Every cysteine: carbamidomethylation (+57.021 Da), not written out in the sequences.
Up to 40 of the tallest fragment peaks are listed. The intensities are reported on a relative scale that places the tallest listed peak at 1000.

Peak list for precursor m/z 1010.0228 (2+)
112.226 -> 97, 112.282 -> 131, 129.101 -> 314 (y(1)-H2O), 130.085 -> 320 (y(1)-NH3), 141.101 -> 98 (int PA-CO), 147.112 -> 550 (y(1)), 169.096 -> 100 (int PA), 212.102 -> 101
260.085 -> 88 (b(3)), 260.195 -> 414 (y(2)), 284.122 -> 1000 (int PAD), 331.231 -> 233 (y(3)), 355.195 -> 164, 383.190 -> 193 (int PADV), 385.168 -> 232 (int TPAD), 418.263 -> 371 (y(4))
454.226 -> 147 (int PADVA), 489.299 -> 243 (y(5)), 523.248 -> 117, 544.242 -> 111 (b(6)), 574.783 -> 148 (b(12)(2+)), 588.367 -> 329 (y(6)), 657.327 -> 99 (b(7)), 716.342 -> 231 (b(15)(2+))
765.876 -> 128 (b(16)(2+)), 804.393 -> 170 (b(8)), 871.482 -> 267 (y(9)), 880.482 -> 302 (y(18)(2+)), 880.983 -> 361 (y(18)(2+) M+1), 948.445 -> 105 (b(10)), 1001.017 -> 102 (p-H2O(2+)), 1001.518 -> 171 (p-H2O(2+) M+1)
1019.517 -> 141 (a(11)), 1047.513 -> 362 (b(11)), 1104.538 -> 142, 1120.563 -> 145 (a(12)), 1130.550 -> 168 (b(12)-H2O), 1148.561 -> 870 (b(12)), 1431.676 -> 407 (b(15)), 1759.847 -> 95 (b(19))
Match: SGDAGRLFGSVTPADVASAIK [0.99]
PTMs: none | Molecular formula: C87H143N25O30 | Calculated monoisotopic mass: 2018.0433 Da | Mass error: -6.0 ppm | Intensity explained: 92% | Bonds covered: 13 of 20 | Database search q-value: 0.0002 | Taxon: Streptomyces coelicolor | Precursor neutral mass: 2018.031 Da | Residues the ladder does not order: S1-D3, A4-R6, G9-S10, P13-D15

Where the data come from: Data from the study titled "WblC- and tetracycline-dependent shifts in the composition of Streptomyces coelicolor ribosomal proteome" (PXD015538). Material from Streptomyces coelicolor A3(2) was analysed. The sample: strain: A3(2); material: 70S ribosome fraction; genotype: wild type; treatment: untreated. The proteins underwent trypsin digestion. Fragment spectra were generated by HCD and measured on Q Exactive.